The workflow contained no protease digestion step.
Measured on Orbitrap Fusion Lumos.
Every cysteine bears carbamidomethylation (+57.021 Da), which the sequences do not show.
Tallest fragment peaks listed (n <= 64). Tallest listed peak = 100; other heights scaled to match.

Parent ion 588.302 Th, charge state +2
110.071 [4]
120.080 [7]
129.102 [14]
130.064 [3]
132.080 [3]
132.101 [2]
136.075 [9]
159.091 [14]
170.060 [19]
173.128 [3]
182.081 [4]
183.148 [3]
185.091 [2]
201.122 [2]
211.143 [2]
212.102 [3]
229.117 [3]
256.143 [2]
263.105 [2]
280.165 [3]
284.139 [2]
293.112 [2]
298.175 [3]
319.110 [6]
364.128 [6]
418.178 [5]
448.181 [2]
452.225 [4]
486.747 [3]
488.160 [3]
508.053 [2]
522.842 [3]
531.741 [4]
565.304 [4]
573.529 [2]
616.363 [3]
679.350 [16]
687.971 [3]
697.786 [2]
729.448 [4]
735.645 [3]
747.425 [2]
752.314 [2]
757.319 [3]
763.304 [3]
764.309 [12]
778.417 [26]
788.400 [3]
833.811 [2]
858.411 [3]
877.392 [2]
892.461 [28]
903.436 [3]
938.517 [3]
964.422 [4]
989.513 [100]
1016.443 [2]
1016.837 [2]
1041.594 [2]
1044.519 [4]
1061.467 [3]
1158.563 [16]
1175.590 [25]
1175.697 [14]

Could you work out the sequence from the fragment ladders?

Precursor m/z = 588.302, charge = 2+, neutral mass = 1174.589 Da.

y series, read from the C-terminus, starting from water plus a proton (19.018):
y1 182.081: +163.063 = Y
y3 452.225: +270.144 = a gap (could be N + R, in either order)
y4 565.304: +113.079 = L/I
y5 679.350: +114.046 = N
y6 778.417: +99.067 = V
y7 892.461: +114.044 = N
y8 989.513: +97.052 = P
Beyond the last y ion, up to the whole peptide (MH+): 186.08 = W

Reading, N- to C-terminus: WPNVNL[270.144]Y (unresolved stretches are given as masses). Mass does not tell L from I, so L stands for either.

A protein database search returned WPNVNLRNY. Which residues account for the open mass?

- RN: calculated 270.144, observed 270.144
Peptide mass: 1174.588 Da (calculated).

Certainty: firm, 99%
Interpreted peaks:
ion	m/z
Y immonium	136.075
W immonium	159.091
y1	182.081
int(PN)	212.102
a2	256.143
b2	284.139
y3	452.225
y8-NH3^2+	486.747
y4	565.304
y5	679.350
y6	778.417
y7	892.461
y8	989.513
precursor	1175.590